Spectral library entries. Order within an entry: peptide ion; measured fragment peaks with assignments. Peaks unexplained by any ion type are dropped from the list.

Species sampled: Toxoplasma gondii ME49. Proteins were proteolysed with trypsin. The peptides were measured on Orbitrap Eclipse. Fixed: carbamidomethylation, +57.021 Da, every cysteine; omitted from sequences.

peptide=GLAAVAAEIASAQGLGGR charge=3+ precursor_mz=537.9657
143.081 / 11 (int AA)
143.117 / 62 (a2)
171.112 / 49 (b2)
175.119 / 15 (y1)
200.103 / 12 (int AQ)
242.150 / 56 (b3)
272.125 / 20 (int AAE)
285.193 / 10 (a4)
289.162 / 32 (y3)
313.187 / 32 (b4)
385.210 / 11 (int AAEI)
402.247 / 11 (y4)
412.257 / 9 (b5)
459.268 / 83 (y5)
570.301 / 21 (y6-NH3)
587.326 / 57 (y6)
658.364 / 37 (y7)
683.372 / 25 (b8)
745.396 / 95 (y8)
798.419 / 11 (y9-H2O)
799.402 / 9 (y9-NH3)
816.433 / 100 (y9)
929.515 / 31 (y10)
1058.561 / 19 (y11)
1129.598 / 14 (y12)
Estimated confidence: very strong, 99%

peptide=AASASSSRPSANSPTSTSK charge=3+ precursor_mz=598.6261
115.087 / 19 (a2)
129.102 / 4 (y1-H2O)
131.082 / 10 (int AS-CO)
143.082 / 20 (b2)
159.077 / 10 (int AS)
212.104 / 12 (b3-H2O)
230.114 / 9 (b3)
234.146 / 6 (y2)
283.141 / 7 (b4-H2O)
310.667 / 4 (y6++)
335.194 / 4 (y3)
422.226 / 4 (y4)
620.326 / 13 (y6)
660.332 / 10 (y13++)
703.849 / 27 (y14++)
707.356 / 5 (y7)
738.359 / 10 (y15-H2O++)
747.365 / 100 (y15++)
773.878 / 5 (y16-H2O++)
782.883 / 38 (y16++)
817.394 / 12 (y17-H2O++)
826.399 / 92 (y17++)
861.917 / 9 (y18++)
1076.522 / 7 (y11)
Estimated confidence: very strong, 99%

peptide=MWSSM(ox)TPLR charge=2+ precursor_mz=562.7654
86.096 / 27 (immonium L/I)
104.052 / 19 (immonium M)
159.092 / 22 (immonium W)
175.119 / 14 (y1)
290.133 / 67 (a2)
318.127 / 16 (b2)
385.255 / 13 (y3)
720.373 / 19 (y6)
743.406 / 78 (y7-CH4SO)
807.405 / 100 (y7)
929.488 / 16 (y8-CH4SO)
993.483 / 25 (y8)
Estimated confidence: very strong, 99%